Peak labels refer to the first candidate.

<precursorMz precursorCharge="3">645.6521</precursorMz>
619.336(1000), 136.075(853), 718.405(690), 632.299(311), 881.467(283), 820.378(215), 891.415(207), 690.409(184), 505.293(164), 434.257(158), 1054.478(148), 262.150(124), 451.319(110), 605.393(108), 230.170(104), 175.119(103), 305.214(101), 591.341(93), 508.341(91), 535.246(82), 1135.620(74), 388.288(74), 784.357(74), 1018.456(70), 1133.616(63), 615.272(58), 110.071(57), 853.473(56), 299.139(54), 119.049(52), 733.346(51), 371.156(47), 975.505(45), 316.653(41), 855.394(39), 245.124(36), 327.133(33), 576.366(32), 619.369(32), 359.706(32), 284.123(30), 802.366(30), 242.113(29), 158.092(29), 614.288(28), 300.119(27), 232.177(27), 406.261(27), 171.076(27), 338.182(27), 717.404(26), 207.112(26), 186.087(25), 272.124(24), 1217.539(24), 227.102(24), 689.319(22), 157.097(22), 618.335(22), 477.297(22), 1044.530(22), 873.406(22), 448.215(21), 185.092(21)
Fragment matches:
y1 +R: 175.119
y2 +S: 262.150
y4 +GE: 448.215
y5 +S: 535.246
y6 +P: 632.299
y6++: 316.653
y7 +T: 733.346
y8 +S: 820.378
y9 +A: 891.415
y10 +Y: 1054.478
y11 +Y: 1217.539
b1 +[TMTpro]-E: 434.257
b2 +A: 505.293
b3 +N: 619.336
b4 +V: 718.405
b5 +Y: 881.467
b6 +Y: 1044.530
y1-NH3: 158.092
y2-NH3: 245.124
y6-H2O: 614.288
y6-NH3: 615.272
y8-H2O: 802.366
y9-H2O: 873.406
a1: 406.261
a2: 477.297
a3: 591.341
a4: 690.409
a5: 853.473
int(PS-CO): 157.097
int(PS): 185.092
int(AN): 186.087
int(PSG): 242.113
int(YY-CO): 299.139
int(YY): 327.133
int(PSGE): 371.156
imm(Y): 136.075
tag ion: 305.214
Match: [TMTpro]-EANVYYASTPSGESR
Confidence: 99%
Other possibilities: none
Monoisotopic mass: 1933.9342 Da
Bonds covered: 13 of 14
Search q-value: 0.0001
Protein match: Serine/threonine-protein kinase RIO1 (Riok1, Q922Q2)
Measured neutral mass: 1933.934 Da
Stretches of unproven order: G12-E13

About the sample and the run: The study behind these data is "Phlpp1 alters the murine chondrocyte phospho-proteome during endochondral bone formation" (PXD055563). Sample organism: Mus musculus. The sample: material: chondrocytes; extract: total protein (unenriched); fraction: 04. The proteins had been digested by trypsin. Instrument | Orbitrap Fusion Lumos.